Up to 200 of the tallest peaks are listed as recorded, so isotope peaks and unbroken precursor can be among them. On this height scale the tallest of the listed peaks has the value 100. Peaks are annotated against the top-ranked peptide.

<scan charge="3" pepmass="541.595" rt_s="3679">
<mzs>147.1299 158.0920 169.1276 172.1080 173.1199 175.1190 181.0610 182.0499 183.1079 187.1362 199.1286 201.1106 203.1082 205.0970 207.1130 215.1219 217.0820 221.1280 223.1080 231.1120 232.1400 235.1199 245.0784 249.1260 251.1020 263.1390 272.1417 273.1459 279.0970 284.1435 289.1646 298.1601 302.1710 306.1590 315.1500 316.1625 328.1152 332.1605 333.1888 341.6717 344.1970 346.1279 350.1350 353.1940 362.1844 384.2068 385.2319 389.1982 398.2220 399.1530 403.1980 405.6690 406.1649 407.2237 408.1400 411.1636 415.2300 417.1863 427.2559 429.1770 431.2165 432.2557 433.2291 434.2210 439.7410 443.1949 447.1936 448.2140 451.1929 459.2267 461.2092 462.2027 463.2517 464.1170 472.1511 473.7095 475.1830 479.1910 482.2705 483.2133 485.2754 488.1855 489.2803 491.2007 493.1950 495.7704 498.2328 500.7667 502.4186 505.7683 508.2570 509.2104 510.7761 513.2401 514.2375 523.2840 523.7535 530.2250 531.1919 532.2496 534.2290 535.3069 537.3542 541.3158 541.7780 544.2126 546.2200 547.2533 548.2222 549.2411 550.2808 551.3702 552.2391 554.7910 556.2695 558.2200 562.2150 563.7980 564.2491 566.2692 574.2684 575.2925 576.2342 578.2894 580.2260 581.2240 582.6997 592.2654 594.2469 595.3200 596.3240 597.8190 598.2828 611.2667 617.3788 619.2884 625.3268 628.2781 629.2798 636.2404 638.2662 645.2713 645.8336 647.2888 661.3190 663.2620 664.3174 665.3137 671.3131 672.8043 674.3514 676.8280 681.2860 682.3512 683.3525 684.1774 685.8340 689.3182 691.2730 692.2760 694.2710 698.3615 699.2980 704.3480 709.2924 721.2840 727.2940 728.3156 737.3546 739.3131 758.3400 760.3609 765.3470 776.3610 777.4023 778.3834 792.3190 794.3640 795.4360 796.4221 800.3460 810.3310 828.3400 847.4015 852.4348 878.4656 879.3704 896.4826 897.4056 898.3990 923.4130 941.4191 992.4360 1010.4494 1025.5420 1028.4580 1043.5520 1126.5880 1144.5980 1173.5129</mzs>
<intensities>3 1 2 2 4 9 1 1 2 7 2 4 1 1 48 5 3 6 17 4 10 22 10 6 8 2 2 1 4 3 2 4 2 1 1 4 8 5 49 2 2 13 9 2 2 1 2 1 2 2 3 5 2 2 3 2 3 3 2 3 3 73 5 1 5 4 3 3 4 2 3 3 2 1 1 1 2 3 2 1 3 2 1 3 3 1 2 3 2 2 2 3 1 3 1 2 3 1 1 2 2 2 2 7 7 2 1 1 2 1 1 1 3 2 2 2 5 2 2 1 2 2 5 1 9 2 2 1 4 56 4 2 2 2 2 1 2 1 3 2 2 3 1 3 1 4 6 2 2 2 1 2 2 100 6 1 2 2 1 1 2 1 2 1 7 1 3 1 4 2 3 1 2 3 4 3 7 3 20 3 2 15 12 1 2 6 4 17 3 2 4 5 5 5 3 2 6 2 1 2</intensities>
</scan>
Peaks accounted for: 175.1190 y1 +R | 232.1400 y2 +G | 333.1888 y3 +T | 432.2557 y4 +V | 595.3200 y5 +Y | 298.1601 y5²⁺ | 682.3512 y6 +S | 795.4360 y7 +L | 398.2220 y7²⁺ | 896.4826 y8 +T | 1043.5520 y9 +F | 1144.5980 y10 +T | 350.1350 b3 +AYD | 580.2260 b5 +ET | 727.2940 b6 +F | 828.3400 b7 +T | 941.4191 b8 +L | 1028.4580 b9 +S | 158.0920 y1-NH3 | 316.1625 y3-NH3 | 415.2300 y4-NH3 | 578.2894 y5-NH3 | 878.4656 y8-H2O | 439.7410 y8-H2O²⁺ | 1025.5420 y9-H2O | 1126.5880 y10-H2O | 563.7980 y10-H2O²⁺ | 685.8340 y12-H2O²⁺ | 562.2150 b5-H2O | 810.3310 b7-H2O | 923.4130 b8-H2O | 1010.4494 b9-H2O | 1173.5129 b10-H2O | 207.1130 a2 | 699.2980 a6 | 800.3460 a7 | 217.0820 internal-DE-CO | 223.1080 internal-SY-CO | 245.0784 internal-DE | 251.1020 internal-SY | 263.1390 internal-YV | 279.0970 internal-YD | 302.1710 internal-TLS | 408.1400 internal-YDE | 463.2517 internal-TFTL | 493.1950 internal-DETF | 581.2240 b5+i | 596.3240 y5+i | 683.3525 y6+i
Candidate: AYDETFTLSYVTGR
Estimated probability: 0.99
Modified residues: none
Molecular formula: C73H107N17O25
Theoretical neutral mass: 1621.7624 Da
Share of listed intensity explained: 58%
Bonds covered: 11 of 13
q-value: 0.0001
Observed mass: 1621.763 Da
Order not fixed by the main ion series: A1-D3

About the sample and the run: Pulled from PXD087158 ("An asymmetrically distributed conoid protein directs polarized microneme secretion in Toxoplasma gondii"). Biological source: Toxoplasma gondii ME49. Conditions of this sample: extract: streptavidin enrichment of biotinylated proteins, in-gel tryptic digest. Cleavage enzyme: trypsin.